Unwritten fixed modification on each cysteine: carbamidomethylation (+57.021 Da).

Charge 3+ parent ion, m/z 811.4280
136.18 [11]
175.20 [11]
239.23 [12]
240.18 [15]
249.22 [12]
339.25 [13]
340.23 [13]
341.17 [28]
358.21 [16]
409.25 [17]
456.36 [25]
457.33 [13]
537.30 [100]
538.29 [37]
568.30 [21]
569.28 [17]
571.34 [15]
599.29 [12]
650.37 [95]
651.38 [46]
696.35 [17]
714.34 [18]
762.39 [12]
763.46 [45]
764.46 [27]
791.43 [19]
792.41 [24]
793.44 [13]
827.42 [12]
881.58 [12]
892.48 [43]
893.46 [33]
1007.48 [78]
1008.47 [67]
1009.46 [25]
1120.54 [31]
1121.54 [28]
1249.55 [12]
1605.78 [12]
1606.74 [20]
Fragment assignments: 175.20 is y1 +R, 409.25 is y3 +AY, 537.30 is y5 +GA, 650.37 is y6 +I, 763.46 is y7 +I, 892.48 is y8 +E, 1007.48 is y9 +D, 1120.54 is y10 +I, 1249.55 is y11 +E, 1605.78 is y15, 358.21 is b3 +QQT, 714.34 is b6 +LDK, 827.42 is b7 +L, 240.18 is b2-NH3, 340.23 is b3-H2O, 341.17 is b3-NH3, 568.30 is b5-H2O, 696.35 is b6-H2O, 136.18 is Imm-Y, 538.29 is y5 isotope, 651.38 is y6 isotope, 764.46 is y7 isotope, 1121.54 is y10 isotope
Best match: QQTLDKLPTGTEIDEIIGAAYR
Estimated confidence: almost certain
Modifications: none | Calculated monoisotopic mass: 2431.2595 Da | Mass error: +1.1 ppm | Explained intensity: 68% | Backbone bonds with an ion: 12 of 21 | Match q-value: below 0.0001 | Protein: Phycobilisome linker polypeptide (Tery_2486, Q111Y0) | Residues: 30-51 | Organism: Trichodesmium erythraeum | Neutral mass: 2431.262 Da

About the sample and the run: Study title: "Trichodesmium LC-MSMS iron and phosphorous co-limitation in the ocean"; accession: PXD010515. Source organism: Trichodesmium erythraeum IMS101. Experimental condition: strain: IMS101. Protein cleavage by trypsin. Instrument for these spectra: Orbitrap Fusion. Fragments were measured at unit resolution, so match them within 0.5 m/z.